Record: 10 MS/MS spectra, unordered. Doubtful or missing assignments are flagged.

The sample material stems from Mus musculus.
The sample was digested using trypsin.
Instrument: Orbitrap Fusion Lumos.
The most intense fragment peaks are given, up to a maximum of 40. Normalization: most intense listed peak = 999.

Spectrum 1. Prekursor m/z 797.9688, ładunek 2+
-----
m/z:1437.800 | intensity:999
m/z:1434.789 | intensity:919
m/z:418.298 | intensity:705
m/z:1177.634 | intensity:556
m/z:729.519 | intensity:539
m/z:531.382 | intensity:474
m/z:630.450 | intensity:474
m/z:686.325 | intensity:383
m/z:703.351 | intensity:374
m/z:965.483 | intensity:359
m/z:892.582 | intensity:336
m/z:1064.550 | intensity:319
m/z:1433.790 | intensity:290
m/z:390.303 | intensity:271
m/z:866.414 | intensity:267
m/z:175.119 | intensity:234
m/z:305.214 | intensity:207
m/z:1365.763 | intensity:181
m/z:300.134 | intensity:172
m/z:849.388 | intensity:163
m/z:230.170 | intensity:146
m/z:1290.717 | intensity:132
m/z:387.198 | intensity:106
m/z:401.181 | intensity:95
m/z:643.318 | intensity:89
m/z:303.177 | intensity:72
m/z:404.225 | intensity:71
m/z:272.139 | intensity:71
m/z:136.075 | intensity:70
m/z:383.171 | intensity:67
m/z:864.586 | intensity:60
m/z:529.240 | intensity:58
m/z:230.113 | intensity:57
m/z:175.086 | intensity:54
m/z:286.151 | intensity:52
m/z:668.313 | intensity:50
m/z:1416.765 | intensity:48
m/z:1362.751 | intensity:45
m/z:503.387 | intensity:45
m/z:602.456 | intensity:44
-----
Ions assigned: y1 +R 175.119, y2 +Q 303.177, y3 +T 404.225, y5 +PW[Oxidation] 703.351, y6 +Y 866.414, y7 +V 965.483, y8 +V 1064.550, y9 +L 1177.634, b1 +[TMTpro]-L 418.298, b2 +L 531.382, b3 +V 630.450, b4 +V 729.519, b5 +Y 892.582, y2-NH3 286.151, y3-NH3 387.198, y5-NH3 686.325, y6-NH3 849.388, a1 390.303, a2 503.387, a3 602.456, a5 864.586, TQ internal 230.113, PW[Oxidation]-CO internal 272.139, PW[Oxidation] internal 300.134, PW[Oxidation]T-H2O internal 383.171, PW[Oxidation]T internal 401.181, PW[Oxidation]TQ internal 529.240, Y immonium 136.075, tag ion 305.214
Peptide call: [TMTpro]-LLVVYPW[Oxidation]TQR
Confidence: 0.45
Competing matches: [TMTpro]-LLVVYP[Oxidation]WTQR (0.30)
Measured neutral mass: 1593.923 Da

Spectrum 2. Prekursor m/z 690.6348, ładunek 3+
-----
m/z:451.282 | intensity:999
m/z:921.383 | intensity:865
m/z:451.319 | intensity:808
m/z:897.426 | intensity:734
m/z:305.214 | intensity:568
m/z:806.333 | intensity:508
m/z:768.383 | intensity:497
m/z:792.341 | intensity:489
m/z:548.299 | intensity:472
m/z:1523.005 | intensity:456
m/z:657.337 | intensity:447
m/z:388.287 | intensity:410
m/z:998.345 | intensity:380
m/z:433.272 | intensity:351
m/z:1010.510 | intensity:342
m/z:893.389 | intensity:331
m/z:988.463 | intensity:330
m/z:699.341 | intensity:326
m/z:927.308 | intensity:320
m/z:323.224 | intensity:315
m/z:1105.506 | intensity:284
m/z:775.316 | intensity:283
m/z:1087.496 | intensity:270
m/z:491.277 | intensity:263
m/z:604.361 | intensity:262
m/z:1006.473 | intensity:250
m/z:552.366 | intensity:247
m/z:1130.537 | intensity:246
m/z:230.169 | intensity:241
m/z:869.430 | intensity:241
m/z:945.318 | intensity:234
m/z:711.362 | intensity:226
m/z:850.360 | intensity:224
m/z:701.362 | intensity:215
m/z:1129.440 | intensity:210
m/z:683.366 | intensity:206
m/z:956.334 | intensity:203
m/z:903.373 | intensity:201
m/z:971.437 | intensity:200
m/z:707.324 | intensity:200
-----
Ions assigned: y1 +K[+304.2071] 451.319, y2 +T 552.366, y3 +C[+45.9877] 701.362, y4 +C[+45.9877] 850.360, b2 +[+304.2071]-EN 548.299, b3 +Y 711.362, b4 +G 768.383, b5 +E[+23.9581] 921.383, b7 +LA 1105.506, b5-H2O 903.373, b7-H2O 1087.496, a3 683.366, a5 893.389, tag ion 305.214
Peptide call: [TMTpro]-ENYGELADC[Methylthio]C[Methylthio]TK[TMTpro] with an aluminium ion in place of three protons (+23.958 Da) (unlocalised)
Confidence: 0.40
Measured neutral mass: 2068.883 Da

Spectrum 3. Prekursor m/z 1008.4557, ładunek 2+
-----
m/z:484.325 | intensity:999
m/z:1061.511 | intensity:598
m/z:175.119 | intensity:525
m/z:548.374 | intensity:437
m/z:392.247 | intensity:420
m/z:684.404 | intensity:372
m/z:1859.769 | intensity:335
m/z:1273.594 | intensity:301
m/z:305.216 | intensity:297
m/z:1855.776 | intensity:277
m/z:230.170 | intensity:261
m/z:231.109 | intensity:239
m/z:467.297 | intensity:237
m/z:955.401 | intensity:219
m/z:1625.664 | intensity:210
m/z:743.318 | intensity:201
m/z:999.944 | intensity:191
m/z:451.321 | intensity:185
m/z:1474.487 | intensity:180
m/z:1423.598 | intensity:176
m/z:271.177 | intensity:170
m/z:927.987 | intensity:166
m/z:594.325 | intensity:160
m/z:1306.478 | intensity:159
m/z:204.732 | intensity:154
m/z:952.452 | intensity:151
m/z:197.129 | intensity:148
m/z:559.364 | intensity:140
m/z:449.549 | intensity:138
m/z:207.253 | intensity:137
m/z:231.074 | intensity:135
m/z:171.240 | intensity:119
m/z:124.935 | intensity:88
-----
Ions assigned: y1 +R 175.119, y4 +PVI 484.325, y6 +AE 684.404, y9 +C[+45.9877]VE 1061.511, y11 +PD 1273.594, b1 +[+304.2071]-S 392.247, b2 +W[+15.9949] 594.325, b3 +C[+45.9877] 743.318, b5 +PD 955.401, y2-NH3 271.177, y4-NH3 467.297, parent-NH3^2 999.944, PV internal 197.129, tag ion 305.216
Peptide call: [+304.2071]-SW[+15.9949]C[+45.9877]PDC[+45.9877]VEAEPVIR
Confidence: 0.40
Measured neutral mass: 2014.897 Da

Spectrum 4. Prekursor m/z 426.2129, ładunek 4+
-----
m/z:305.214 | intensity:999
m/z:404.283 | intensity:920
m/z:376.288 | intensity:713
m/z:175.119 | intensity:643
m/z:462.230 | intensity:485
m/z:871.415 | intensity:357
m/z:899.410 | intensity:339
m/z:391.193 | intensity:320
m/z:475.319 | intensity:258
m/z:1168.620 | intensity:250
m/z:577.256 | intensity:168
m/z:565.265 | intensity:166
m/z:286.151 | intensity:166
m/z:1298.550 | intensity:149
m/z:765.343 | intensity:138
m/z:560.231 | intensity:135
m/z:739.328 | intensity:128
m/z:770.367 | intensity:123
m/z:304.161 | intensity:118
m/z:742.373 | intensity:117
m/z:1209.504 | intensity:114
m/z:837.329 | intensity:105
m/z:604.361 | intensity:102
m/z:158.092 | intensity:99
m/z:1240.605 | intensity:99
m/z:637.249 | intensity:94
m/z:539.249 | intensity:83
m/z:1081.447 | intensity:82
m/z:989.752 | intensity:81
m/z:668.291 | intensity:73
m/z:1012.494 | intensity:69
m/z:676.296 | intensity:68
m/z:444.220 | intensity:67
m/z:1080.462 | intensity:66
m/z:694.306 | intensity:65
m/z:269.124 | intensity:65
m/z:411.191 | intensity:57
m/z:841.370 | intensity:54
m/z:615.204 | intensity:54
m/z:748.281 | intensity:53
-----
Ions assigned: y1 +R 175.119, y2 +E 304.161, y3 +S 391.193, y4 +A 462.230, y5 +D 577.256, y11 1298.550, b1 +[TMTpro]-V 404.283, b2 +A 475.319, b3 +E 604.361, b5 +QE[Cation:Ca] 899.410, b6 +L 1012.494, b8 +LD 1240.605, y1-NH3 158.092, y2-H2O 286.151, y4-H2O 444.220, y5-NH3 560.231, y9-H2O 1080.462, y9-NH3 1081.447, y10-H2O 1209.504, a1 376.288, a5 871.415, tag ion 305.214
Peptide call: [TMTpro]-VAEQELLDASER with a calcium ion in place of two protons (+37.947 Da); the site is not settled
Confidence: 0.90
Protein: Myosin-4 (Myh4, Q5SX39)
Measured neutral mass: 1700.822 Da

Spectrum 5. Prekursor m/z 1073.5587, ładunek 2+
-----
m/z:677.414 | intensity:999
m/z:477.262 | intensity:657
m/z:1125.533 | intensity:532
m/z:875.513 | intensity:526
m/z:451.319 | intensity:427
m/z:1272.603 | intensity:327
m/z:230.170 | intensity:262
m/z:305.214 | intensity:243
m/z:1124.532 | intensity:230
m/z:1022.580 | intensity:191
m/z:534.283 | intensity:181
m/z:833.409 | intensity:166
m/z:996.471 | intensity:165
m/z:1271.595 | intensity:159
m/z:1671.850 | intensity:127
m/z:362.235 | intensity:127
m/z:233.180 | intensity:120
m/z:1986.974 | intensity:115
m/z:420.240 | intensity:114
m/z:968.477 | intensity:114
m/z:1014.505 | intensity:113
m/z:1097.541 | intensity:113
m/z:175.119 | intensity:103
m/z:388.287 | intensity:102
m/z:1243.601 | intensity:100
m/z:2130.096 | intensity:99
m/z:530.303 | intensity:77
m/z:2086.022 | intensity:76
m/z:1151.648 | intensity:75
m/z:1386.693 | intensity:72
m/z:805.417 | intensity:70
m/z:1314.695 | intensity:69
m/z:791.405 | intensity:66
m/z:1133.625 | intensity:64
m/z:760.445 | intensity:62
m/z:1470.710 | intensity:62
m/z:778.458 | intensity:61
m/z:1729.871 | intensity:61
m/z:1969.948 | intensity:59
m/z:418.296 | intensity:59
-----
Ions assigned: y1 +K[TMTpro] 451.319, y3 +PE 677.414, y4 +T 778.458, y5 +P 875.513, y6 +F 1022.580, b1 +[TMTpro]-G 362.235, b2 +D 477.262, b3 +G 534.283, b5 +PW[Oxidation] 833.409, b6 +Y 996.471, b7 +Q 1124.532, b8 +F 1271.595, y4-H2O 760.445, a5 805.417, a6 968.477, a8 1243.601, tag ion 305.214
Peptide call: [TMTpro]-GDGPW[Oxidation]YQFPTPEK[TMTpro]
Confidence: 0.45
Competing matches: [TMTpro]-GDGP[Oxidation]WYQFPTPEK[TMTpro] (0.30)
Measured neutral mass: 2145.103 Da

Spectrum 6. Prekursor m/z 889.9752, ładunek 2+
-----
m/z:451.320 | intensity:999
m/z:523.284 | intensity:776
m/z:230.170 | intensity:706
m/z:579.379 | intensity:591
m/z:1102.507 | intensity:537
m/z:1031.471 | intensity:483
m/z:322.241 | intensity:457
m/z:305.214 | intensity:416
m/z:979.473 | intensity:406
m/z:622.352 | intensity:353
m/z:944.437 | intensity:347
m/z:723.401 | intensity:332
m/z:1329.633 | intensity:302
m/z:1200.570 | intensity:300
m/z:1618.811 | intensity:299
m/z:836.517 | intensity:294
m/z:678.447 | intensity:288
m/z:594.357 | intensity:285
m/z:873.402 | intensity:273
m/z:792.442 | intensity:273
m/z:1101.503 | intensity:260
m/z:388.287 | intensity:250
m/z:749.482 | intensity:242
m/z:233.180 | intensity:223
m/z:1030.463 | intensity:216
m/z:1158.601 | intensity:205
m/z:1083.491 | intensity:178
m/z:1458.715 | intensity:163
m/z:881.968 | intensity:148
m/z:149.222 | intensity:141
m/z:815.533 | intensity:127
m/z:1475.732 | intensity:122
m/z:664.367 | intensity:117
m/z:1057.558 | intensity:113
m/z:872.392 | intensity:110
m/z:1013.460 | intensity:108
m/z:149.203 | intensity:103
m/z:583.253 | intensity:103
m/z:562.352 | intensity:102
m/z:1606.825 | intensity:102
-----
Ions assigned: y1 +K[+304.2071] 451.320, y2 +Q 579.379, y3 +V 678.447, y4 +A 749.482, y5 +S 836.517, b1 +[+304.2071]-W[+31.9898] 523.284, b2 +V 622.352, b3 +T 723.401, b4 +C[+45.9877] 872.392, b6 +AS 1030.463, b7 +A 1101.503, b8 +V 1200.570, y2-NH3 562.352, b7-H2O 1083.491, a2 594.357, tag ion 305.214
Peptide call: [+304.2071]-W[+31.9898]VTC[+45.9877]ASAVQK[+304.2071]
Confidence: 0.40
Measured neutral mass: 1777.936 Da

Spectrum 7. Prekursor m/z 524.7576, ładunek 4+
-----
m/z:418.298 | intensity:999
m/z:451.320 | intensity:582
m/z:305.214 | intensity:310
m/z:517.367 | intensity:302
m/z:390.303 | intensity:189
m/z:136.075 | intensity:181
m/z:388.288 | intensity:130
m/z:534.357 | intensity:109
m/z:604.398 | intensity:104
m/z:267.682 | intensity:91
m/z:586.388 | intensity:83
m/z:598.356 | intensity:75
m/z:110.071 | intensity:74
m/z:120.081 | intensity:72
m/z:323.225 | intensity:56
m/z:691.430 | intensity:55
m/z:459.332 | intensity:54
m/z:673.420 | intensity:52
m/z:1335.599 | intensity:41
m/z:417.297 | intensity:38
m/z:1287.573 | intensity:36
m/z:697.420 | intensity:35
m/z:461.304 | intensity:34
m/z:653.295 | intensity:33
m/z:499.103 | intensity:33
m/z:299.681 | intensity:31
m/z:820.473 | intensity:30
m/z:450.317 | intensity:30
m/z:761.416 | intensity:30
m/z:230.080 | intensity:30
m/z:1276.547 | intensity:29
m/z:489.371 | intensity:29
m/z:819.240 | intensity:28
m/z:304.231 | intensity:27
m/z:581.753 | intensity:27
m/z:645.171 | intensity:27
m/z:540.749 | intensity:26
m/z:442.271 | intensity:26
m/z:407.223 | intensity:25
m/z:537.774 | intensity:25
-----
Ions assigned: y1 +K[TMTpro] 451.320, y2 +M[Oxidation] 598.356, y2^2 299.681, y3 +Y 761.416, y6^2 +FDD[Cation:Al] 581.753, y7 +N 1276.547, b1 +[TMTpro]-L 418.298, b2 +V 517.367, b3 +S 604.398, b4 +S 691.430, b5 +E 820.473, b9 1335.599, y2-CH4SO 534.357, y2-CH4SO^2 267.682, y3-CH4SO 697.420, b3-H2O 586.388, b4-H2O 673.420, a1 390.303, a2 489.371, F immonium 120.081, Y immonium 136.075, tag ion 305.214
Peptide call: [TMTpro]-LVSSENFDDYM[Oxidation]K[TMTpro] with an aluminium ion in place of three protons (+23.958 Da) (unlocalised)
Confidence: 0.90
Protein: Fatty acid-binding protein, adipocyte (Fabp4, P04117)
Measured neutral mass: 2095.001 Da

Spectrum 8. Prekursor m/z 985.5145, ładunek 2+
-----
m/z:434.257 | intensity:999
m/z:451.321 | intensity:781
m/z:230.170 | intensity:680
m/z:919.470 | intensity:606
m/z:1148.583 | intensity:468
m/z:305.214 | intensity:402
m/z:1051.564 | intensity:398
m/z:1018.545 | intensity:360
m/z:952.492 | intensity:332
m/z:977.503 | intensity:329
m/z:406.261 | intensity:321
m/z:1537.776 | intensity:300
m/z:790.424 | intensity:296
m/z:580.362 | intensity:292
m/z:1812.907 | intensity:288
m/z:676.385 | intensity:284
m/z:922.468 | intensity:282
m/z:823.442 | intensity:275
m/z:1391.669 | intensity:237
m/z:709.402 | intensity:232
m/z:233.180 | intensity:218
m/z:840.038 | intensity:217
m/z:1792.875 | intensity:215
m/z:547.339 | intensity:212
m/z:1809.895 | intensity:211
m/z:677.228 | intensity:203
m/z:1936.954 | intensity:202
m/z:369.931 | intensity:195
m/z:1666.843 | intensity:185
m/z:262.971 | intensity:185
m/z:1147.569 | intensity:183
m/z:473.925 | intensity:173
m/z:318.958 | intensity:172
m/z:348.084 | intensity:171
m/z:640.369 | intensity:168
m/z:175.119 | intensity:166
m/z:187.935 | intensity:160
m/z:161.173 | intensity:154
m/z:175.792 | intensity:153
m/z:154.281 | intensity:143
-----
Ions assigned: y1 +K[TMTpro] 451.321, y2 +Q[Deamidated] 580.362, y3 +E 709.402, y4 +N 823.442, y5 +E 952.492, y6 +V 1051.564, b1 +[TMTpro]-E 434.257, b2 +L 547.339, b3 +E 676.385, b4 +N 790.424, b5 +E 919.470, b6 +V 1018.545, b7 +E 1147.569, a1 406.261, tag ion 305.214
Peptide call: [TMTpro]-ELENEVENEQ[Deamidated]K[TMTpro]
Confidence: 0.99
Modifications: a TMTpro tag on the N-terminus, deamidation on Q10 and a TMTpro tag on K11
Cleavages seen: 10 of 10
Measured neutral mass: 1969.014 Da

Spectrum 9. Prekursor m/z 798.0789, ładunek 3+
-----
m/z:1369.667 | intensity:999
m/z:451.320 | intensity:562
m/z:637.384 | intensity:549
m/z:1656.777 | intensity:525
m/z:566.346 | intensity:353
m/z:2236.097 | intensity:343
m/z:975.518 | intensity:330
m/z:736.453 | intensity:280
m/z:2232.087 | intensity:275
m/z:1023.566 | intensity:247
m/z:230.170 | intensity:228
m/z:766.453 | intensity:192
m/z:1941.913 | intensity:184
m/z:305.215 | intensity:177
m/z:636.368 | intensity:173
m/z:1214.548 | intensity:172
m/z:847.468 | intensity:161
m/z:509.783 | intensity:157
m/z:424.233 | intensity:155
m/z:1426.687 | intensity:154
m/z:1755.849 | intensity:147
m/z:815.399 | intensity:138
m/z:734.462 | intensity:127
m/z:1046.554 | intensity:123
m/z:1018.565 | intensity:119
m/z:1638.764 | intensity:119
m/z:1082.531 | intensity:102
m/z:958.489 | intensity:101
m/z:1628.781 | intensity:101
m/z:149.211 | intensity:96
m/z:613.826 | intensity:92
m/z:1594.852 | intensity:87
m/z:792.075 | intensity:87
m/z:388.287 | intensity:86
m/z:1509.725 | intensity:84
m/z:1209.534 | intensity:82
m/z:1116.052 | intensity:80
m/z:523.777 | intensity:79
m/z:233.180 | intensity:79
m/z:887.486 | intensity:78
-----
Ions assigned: y1 +K[TMTpro] 451.320, y2 +D 566.346, y3 +A 637.384, y4 +V 736.453, y7 +GTE 1023.566, b4 847.468, b4^2 424.233, b5 +Q 975.518, b6 +A 1046.554, b6^2 523.777, b9 +EPD[Dehydrated] 1369.667, b10 +G 1426.687, b12 +TE 1656.777, b13 +V 1755.849, b15 +AD 1941.913, b5-NH3 958.489, b11-H2O 1509.725, b12-H2O 1638.764, a6 1018.565, a12 1628.781, parent-H2O^3 792.075, tag ion 305.215
Peptide call: [TMTpro]-QREEQAEPD[Dehydrated]GTEVADK[TMTpro]
Confidence: 0.45
Competing matches: [TMTpro]-QREEQAE[Dehydrated]PDGTEVADK[TMTpro] (0.45)
Measured neutral mass: 2391.215 Da

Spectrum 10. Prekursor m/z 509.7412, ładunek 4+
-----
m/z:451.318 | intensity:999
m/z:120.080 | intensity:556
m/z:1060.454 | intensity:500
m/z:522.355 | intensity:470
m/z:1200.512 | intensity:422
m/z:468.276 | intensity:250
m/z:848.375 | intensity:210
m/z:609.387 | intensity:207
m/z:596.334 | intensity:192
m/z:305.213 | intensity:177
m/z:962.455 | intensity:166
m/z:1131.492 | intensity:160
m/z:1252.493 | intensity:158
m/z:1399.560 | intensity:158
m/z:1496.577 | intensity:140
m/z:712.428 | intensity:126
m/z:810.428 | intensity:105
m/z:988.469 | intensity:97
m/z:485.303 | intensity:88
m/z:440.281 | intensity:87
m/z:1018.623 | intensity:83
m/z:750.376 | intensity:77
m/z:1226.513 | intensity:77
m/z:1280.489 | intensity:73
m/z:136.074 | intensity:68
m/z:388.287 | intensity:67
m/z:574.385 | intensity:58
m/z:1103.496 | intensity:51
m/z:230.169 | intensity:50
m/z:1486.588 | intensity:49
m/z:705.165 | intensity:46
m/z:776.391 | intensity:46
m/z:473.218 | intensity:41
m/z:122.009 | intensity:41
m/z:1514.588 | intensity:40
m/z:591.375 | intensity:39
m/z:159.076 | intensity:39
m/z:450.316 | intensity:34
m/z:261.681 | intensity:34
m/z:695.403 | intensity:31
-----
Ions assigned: y1 +K[+304.2071] 451.318, y2 +A 522.355, y2^2 261.681, y3 +S 609.387, y8 1226.513, b1 +[+304.2071]-Y 468.276, b2 +Q 596.334, b3 +V 695.403, b4 +D 810.428, b6 +PD[+37.9469] 1060.454, b7 +A 1131.492, b8 +C[+45.9877] 1280.489, b10 +FS 1514.588, y3-H2O 591.375, b10-H2O 1496.577, a1 440.281, a7 1103.496, a8 1252.493, a10 1486.588, SA internal 159.076, PD[+37.9469]AC[+45.9877]FS internal 705.165, F immonium 120.080, Y immonium 136.074, tag ion 305.213
Peptide call: [TMTpro]-YQVDPDAC[Methylthio]FSAK[TMTpro], carrying a calcium ion in place of two protons (+37.947 Da) at an undetermined site
Confidence: 0.40
Measured neutral mass: 2034.936 Da